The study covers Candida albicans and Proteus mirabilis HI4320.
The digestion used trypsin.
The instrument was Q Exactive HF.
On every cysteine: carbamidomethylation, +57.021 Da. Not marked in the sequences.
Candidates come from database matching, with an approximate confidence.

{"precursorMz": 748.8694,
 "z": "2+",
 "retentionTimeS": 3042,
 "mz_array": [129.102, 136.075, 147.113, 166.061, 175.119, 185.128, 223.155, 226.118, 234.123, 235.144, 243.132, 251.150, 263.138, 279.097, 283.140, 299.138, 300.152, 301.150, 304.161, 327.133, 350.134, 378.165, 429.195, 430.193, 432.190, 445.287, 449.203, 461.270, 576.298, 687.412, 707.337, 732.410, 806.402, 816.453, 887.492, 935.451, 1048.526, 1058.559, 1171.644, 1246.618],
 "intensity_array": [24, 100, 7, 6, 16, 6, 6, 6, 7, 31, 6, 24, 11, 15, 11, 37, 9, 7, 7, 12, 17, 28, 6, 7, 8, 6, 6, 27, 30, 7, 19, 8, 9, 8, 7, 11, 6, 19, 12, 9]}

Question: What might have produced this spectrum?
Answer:
#1 VYDALEVMN[Deamidated]GKEK: 0.99

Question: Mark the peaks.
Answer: y1-H2O at 129.102, imm(Y) at 136.075, y1 at 147.113, int. AL at 185.128, a2 at 235.144, int. LE at 243.132, b2 at 263.138, int. YD at 279.097, int. DAL at 300.152, int. N[Deamidated]GK at 301.150, int. YDA at 350.134, b3 at 378.165, int. DALE at 429.195, int. N[Deamidated]GKE at 430.193, int. MN[Deamidated]GK at 432.190, b4 at 449.203, y4 at 461.270, y5 at 576.298, y6 at 707.337, y7 at 806.402, y8 at 935.451, y9 at 1048.526

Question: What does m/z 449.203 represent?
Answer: m/z 449.203 is b4: the first 4 residues (VYDA), charge 1+.

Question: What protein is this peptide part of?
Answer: ATP synthase subunit beta (atpD, B4F0E7, Proteus mirabilis), residues 26 to 38.

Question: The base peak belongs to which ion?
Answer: The peak at m/z 136.075 belongs to imm(Y), i.e. the immonium ion of tyrosine.

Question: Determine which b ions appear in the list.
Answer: b2, b3 and b4.